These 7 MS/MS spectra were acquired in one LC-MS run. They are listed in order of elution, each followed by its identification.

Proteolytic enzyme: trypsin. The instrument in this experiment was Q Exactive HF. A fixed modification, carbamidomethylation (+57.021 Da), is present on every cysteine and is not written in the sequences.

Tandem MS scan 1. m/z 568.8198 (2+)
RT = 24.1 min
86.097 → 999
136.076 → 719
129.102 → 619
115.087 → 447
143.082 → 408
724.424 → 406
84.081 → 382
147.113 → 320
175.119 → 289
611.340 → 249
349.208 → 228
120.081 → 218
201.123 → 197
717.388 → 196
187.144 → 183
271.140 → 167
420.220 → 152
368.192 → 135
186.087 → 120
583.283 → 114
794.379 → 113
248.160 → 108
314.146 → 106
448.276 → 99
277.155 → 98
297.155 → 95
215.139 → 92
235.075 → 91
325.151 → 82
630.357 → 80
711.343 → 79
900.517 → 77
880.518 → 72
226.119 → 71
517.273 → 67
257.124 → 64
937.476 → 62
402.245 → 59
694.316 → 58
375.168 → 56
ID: AANGVIYVTTK - 99%
Theoretical neutral mass: 1135.6237 Da
Fragment ions:
ion	m/z
immonium K-NH3	84.081
immonium L/I	86.097
a2	115.087
y1-H2O	129.102
immonium Y	136.076
b2	143.082
y1	147.113
internal AN	186.087
internal VT	201.123
y2	248.160
b3	257.124
internal NGV	271.140
internal IY	277.155
b4	314.146
y3	349.208
y4	448.276
y5	611.340
y6	724.424
y8	880.518

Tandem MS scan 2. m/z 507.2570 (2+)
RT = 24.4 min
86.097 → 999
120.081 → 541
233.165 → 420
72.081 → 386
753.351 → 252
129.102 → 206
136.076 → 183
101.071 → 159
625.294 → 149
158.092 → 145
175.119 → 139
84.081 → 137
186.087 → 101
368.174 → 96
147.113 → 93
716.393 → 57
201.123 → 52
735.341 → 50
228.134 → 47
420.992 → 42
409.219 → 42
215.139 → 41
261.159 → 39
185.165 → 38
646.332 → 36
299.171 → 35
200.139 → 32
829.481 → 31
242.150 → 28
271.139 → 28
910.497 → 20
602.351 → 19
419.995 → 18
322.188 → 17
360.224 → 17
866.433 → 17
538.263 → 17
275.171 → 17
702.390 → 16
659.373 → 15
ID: FIQSESFR - 99%
Theoretical neutral mass: 1012.4978 Da
Fragment ions:
ion	m/z
immonium L/I	86.097
immonium Q	101.071
immonium F	120.081
y1-NH3	158.092
y1	175.119
a2	233.165
internal IQ	242.150
b2	261.159
y2	322.188
y6-H2O++	368.174
y3	409.219
y4	538.263
y5	625.294
y6-H2O	735.341
y6	753.351
y7	866.433

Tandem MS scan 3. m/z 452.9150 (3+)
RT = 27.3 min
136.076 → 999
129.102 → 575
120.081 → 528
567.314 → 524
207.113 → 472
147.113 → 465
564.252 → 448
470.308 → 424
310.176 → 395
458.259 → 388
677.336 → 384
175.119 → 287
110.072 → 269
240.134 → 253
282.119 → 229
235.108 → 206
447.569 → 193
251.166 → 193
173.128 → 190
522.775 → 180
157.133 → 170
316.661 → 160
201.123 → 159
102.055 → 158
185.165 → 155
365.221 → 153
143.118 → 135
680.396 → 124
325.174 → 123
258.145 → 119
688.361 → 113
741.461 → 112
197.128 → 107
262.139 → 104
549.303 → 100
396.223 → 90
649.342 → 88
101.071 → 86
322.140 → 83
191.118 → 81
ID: SGHPANLLGTVYK - 99%
Theoretical neutral mass: 1355.7197 Da
Fragment ions:
ion	m/z
immonium H	110.072
y1-H2O	129.102
immonium Y	136.076
y1	147.113
internal GTV-H2O	240.134
internal GTV	258.145
b3	282.119
y2	310.176
internal PANL	396.223
y5-H2O	549.303
b6	564.252
y5	567.314
a7	649.342
b7	677.336
y6	680.396

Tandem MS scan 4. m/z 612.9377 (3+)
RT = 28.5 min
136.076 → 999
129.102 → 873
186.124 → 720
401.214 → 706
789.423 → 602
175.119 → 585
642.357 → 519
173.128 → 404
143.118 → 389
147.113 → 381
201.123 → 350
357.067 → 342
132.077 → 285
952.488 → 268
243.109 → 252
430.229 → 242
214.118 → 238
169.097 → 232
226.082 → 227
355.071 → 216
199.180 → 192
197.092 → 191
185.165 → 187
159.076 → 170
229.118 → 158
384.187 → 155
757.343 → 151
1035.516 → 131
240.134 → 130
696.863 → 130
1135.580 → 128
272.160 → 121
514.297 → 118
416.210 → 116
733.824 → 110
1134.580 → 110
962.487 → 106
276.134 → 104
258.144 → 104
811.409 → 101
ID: NQQM(ox)DDHYFGAIPER - 99%
Theoretical neutral mass: 1835.7897 Da
Fragment ions:
ion	m/z
immonium Y	136.076
y1	175.119
b2-NH3	226.082
b2	243.109
internal FGA	276.134
y3-NH3	384.187
y3	401.214
y4	514.297
y6	642.357
y12++	733.824
y7	789.423
y8	952.488

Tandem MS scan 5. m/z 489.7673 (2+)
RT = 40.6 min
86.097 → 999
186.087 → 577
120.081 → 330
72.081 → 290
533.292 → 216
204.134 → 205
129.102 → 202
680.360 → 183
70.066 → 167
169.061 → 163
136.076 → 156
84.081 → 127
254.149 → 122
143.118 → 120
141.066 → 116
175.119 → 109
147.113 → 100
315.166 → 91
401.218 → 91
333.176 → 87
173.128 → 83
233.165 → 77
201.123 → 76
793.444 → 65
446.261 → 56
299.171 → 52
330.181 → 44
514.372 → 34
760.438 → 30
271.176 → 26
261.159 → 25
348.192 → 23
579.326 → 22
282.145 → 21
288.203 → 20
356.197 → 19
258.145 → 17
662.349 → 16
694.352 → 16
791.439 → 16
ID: ANLFSLEGK - 99%
Theoretical neutral mass: 977.5182 Da
Fragment ions:
ion	m/z
immonium K-NH3	84.081
immonium L/I	86.097
immonium F	120.081
y1-H2O	129.102
y1	147.113
b2-NH3	169.061
internal SL-CO	173.128
b2	186.087
internal SL	201.123
y2	204.134
internal LF-CO	233.165
y5-H2O++	258.145
internal LF	261.159
a3	271.176
b3-NH3	282.145
b3	299.171
y3-H2O	315.166
internal LFS-H2O	330.181
y3	333.176
internal LFS	348.192
y4	446.261
y5	533.292
y6-H2O	662.349
y6	680.360
y7	793.444

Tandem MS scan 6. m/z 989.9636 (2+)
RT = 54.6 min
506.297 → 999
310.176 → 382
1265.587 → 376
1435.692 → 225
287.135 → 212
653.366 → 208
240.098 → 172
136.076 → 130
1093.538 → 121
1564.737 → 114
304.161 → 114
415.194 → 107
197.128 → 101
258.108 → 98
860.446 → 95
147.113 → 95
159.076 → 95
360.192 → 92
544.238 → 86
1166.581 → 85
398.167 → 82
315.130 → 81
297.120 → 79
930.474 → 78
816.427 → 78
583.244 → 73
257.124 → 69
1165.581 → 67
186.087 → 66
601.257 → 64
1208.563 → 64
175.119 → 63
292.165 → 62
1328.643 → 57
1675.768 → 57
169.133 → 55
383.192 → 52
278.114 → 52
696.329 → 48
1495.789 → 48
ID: TGQQEGIGDYNYFPVYK - 99%
Theoretical neutral mass: 1977.9109 Da
Fragment ions:
ion	m/z
immonium Y	136.076
y1	147.113
b2	159.076
internal PV-CO	169.133
internal GQ	186.087
internal PV	197.128
internal QE-H2O	240.098
internal QQ	257.124
internal QE	258.108
internal YN	278.114
b3	287.135
y2-H2O	292.165
internal QEG-H2O	297.120
y2	310.176
internal QEG	315.130
internal PVY	360.192
b4-NH3	398.167
b4	415.194
y4	506.297
b5	544.238
b6-H2O	583.244
b6	601.257
y5	653.366
b7-H2O	696.329
y6	816.427
y7	930.474
y8	1093.538
y9	1208.563
y10	1265.587
y12	1435.692
y13	1564.737
y14-NH3	1675.768

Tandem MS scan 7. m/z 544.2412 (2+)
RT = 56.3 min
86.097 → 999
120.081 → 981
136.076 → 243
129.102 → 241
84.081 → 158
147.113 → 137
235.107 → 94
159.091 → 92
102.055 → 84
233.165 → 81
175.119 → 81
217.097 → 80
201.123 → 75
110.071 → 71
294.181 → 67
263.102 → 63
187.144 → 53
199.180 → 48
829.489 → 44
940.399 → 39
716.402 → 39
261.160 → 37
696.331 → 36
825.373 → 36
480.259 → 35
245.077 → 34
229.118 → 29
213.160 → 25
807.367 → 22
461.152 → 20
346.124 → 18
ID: FDETDWFK - 99%
Theoretical neutral mass: 1086.4658 Da
Fragment ions:
ion	m/z
immonium K-NH3	84.081
immonium E	102.055
immonium F	120.081
y1-H2O	129.102
y1	147.113
immonium W	159.091
a2	235.107
b2	263.102
y2	294.181
internal DET	346.124
internal DETD	461.152
y3	480.259
y5	696.331
y6-H2O	807.367
y6	825.373
y7	940.399